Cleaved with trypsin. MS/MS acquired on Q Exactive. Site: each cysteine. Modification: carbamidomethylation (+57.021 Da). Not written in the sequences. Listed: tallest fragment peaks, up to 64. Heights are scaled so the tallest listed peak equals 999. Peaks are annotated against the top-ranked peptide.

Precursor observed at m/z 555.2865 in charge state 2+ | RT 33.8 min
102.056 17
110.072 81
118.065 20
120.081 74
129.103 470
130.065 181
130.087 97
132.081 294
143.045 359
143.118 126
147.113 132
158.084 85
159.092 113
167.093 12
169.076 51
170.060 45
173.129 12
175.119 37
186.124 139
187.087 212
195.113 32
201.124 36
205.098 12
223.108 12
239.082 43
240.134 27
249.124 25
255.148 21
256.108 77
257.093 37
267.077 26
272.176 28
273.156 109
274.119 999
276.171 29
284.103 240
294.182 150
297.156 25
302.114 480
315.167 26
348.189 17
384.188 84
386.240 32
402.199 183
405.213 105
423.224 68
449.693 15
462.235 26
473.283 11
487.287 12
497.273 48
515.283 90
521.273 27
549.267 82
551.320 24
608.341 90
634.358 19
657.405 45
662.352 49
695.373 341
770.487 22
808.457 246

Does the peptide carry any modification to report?
The answer is no.

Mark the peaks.
ion	m/z
imm E	102.056
imm F	120.081
y1-H2O+	129.103
y1-NH3+	130.087
y1+	147.113
imm W	159.092
LS-CO internal	173.129
GK internal	186.124
LS internal	201.124
SGK internal	273.156
a2+	274.119
y2-H2O+	276.171
b2-H2O+	284.103
y2+	294.182
GKE-H2O internal	297.156
b2+	302.114
GKE internal	315.167
y6++	348.189
LSGK internal	386.240
SGKE internal	402.199
y3-H2O+	405.213
y3+	423.224
GKEF internal	462.235
y4+	551.320
y5+	608.341
y6+	695.373
y7+	808.457

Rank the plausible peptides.
DWLSGKEFK
Estimated confidence: almost certain